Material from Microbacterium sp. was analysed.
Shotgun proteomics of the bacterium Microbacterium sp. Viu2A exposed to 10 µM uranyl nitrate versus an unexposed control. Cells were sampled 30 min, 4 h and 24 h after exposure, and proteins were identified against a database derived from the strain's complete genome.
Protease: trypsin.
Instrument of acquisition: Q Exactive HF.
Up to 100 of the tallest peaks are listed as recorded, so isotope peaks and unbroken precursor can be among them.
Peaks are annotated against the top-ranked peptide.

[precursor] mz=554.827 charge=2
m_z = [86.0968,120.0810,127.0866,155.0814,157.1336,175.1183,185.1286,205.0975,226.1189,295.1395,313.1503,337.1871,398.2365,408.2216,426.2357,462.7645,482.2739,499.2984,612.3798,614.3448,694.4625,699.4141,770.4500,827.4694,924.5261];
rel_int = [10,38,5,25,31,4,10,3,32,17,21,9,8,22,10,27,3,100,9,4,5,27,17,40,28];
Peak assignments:
  175.1183 y_1 +R
  499.2984 y_5
  612.3798 y_6 +I
  699.4141 y_7 +S
  770.4500 y_8 +A
  827.4694 y_9 +G
  924.5261 y_10 +P
  462.7645 y_10^2
  185.1286 b_2 +AI
  482.2739 y_5-17
  157.1336 a_2
  127.0866 int PG-28
  155.0814 int PG
  226.1189 int PGA
  313.1503 int PGAS
  426.2357 int PGASI
  86.0968 immonium L/I
Proposed sequence: AIPGASIPLGGR
Conf.: 99%
Modified residues: none
Chemical formula: C49H85N15O14
Explained intensity: 79%
Backbone bonds with an ion: 7 of 11
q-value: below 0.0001
Measured neutral mass: 1107.639 Da